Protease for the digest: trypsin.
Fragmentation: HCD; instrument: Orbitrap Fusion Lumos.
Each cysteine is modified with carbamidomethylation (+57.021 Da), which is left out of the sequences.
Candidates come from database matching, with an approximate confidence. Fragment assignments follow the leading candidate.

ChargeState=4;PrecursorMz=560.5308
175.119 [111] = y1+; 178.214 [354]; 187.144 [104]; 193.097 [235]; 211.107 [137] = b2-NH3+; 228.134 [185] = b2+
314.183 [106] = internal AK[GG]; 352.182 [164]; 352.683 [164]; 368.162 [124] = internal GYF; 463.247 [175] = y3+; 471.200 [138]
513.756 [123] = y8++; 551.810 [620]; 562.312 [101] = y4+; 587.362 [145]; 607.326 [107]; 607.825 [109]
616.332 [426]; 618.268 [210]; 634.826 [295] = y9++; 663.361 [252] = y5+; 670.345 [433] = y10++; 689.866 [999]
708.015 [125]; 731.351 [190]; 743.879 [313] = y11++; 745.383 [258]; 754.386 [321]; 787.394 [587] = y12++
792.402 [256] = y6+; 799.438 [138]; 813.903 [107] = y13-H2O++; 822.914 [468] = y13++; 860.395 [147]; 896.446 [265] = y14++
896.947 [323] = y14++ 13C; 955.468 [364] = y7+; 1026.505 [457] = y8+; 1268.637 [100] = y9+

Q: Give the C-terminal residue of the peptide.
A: Arginine, i.e. R.

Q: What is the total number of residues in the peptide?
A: 18 residues in total.

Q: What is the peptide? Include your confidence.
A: VQGYFASFAK[GG]AYETVCKR [0.99]

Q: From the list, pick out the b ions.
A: b2.

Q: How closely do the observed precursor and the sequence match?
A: Theoretical m/z 560.5296; mass error +2.2 ppm.

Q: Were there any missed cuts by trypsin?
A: The sequence shows 1: after K17.